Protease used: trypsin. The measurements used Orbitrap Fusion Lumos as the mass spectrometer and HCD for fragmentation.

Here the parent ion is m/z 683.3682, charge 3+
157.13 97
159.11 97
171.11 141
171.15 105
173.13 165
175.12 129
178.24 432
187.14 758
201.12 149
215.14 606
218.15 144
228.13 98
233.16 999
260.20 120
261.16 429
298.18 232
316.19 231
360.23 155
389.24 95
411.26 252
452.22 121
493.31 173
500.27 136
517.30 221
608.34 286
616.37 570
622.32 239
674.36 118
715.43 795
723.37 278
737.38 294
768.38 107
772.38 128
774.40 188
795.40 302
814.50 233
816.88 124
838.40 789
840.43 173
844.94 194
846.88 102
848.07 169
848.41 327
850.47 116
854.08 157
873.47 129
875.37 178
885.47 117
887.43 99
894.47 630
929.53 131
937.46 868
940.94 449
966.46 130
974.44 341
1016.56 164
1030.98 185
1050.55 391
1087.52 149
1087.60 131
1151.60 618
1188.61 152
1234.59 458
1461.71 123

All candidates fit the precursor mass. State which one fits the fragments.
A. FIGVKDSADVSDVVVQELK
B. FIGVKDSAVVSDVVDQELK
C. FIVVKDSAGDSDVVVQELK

FIVVKDSAGDSDVVVQELK, choice C.

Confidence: 99%
Ions assigned:
a2: 233.16
y6: 715.43
y17++: 894.47
y5: 616.37
b12: 1234.59
b2: 261.16
y15++: 795.40
y7: 814.50
y4: 517.30
y16++: 844.94
y9: 1016.56
b3: 360.23
y11: 1188.61
y4-NH3: 500.27
y8: 929.53
y14: 1461.71
y2: 260.20
y17-H2O++: 885.47
y3: 389.24